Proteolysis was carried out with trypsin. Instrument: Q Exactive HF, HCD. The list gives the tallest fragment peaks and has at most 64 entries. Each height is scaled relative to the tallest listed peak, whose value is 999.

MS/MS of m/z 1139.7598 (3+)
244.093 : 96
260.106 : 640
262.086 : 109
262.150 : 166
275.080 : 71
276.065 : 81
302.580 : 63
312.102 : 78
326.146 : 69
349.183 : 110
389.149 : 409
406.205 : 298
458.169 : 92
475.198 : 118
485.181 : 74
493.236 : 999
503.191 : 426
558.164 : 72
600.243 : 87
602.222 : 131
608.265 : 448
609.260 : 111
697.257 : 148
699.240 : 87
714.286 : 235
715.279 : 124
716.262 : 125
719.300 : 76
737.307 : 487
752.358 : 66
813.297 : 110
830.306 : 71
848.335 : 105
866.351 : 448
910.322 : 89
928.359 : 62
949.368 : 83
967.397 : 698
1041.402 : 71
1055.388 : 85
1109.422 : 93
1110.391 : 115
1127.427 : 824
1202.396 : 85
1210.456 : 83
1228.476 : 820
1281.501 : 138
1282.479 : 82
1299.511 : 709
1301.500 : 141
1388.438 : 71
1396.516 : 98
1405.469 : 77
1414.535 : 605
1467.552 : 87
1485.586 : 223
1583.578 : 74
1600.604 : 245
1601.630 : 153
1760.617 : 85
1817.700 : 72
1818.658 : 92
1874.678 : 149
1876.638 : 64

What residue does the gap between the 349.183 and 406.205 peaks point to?
Gap of 57.022 observed, consistent with residue mass 57.021 for glycine (G).

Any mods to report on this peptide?
Yes, the peptide is modified: carbamidomethylation on C1, carbamidomethylation on C9, carbamidomethylation on C16 and carbamidomethylation on C22.

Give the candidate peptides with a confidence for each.
C[Carbamidomethyl]VENPNPTC[Carbamidomethyl]NENNGGC[Carbamidomethyl]DADATC[Carbamidomethyl]TEEDSGSSR [99%]

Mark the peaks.
int(EN)	244.093
b2	260.106
int(TC[Carbamidomethyl])	262.086
y2	262.150
int(C[Carbamidomethyl]N)	275.080
int(C[Carbamidomethyl]D)	276.065
int(NPN)	326.146
y3	349.183
b3	389.149
y4	406.205
y9-H2O^2	475.198
b4-H2O	485.181
y5	493.236
b4	503.191
b5	600.243
int(PTC[Carbamidomethyl]NE)	602.222
y6	608.265
b6-NH3	697.257
b6	714.286
int(PTC[Carbamidomethyl]NEN)	716.262
y7-H2O	719.300
y7	737.307
y8-H2O	848.335
y8	866.351
y9	967.397
b9-NH3	1055.388
y10-H2O	1109.422
y10-NH3	1110.391
y10	1127.427
y11-H2O	1210.456
y11	1228.476
y12-H2O	1281.501
y12-NH3	1282.479
y12	1299.511
y13-H2O	1396.516
y13	1414.535
y14-H2O	1467.552
y14	1485.586
b14-NH3	1583.578
b14	1600.604
y16	1760.617
y18	1874.678

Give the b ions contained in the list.
b2, b3, b4, b5, b6 and b14.